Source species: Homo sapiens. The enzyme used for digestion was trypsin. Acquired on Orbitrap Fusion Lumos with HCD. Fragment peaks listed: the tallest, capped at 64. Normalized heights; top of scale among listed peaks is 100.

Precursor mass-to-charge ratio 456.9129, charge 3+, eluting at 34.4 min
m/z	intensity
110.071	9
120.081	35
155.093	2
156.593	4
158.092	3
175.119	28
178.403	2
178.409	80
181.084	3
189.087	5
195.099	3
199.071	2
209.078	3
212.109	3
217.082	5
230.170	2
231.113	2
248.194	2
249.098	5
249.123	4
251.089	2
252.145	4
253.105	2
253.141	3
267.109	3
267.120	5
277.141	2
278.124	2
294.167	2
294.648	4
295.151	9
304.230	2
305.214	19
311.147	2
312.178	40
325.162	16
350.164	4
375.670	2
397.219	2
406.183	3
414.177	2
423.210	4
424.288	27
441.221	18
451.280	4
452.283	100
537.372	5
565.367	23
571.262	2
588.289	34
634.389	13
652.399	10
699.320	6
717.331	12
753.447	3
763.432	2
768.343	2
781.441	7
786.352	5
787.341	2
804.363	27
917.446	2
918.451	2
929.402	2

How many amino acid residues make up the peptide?
The peptide is 8 residues long.

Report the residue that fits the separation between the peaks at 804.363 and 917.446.
Observed difference: 113.083. Matching residue: leucine or isoleucine (L/I). Residue mass: 113.084.

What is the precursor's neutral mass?
Multiplying (m/z − 1.00728) by 3 gives a neutral mass of 1367.717 Da.

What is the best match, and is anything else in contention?
1) [+304.2071]-FISEFEHR (secure)

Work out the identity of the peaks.
175.119 (y1) | 312.178 (y2) | 156.593 (y2²⁺) | 441.221 (y3) | 588.289 (y4) | 294.648 (y4²⁺) | 717.331 (y5) | 804.363 (y6) | 917.446 (y7) | 452.283 (b1) | 565.367 (b2) | 652.399 (b3) | 781.441 (b4) | 158.092 (y1-NH3) | 294.167 (y2-H2O) | 295.151 (y2-NH3) | 423.210 (y3-H2O) | 212.109 (y3-H2O²⁺) | 571.262 (y4-NH3) | 699.320 (y5-H2O) | 350.164 (y5-H2O²⁺) | 786.352 (y6-H2O) | 787.341 (y6-NH3) | 634.389 (b3-H2O) | 763.432 (b4-H2O) | 424.288 (a1) | 537.372 (a2) | 753.447 (a4) | 189.087 (int. SE-CO) | 199.071 (int. SE-H2O) | 217.082 (int. SE) | 249.098 (int. EH-H2O) | 267.109 (int. EH) | 414.177 (int. FEH) | 110.071 (imm. H) | 120.081 (imm. F) | 305.214 (tag ion) | 918.451 (y7 M+1)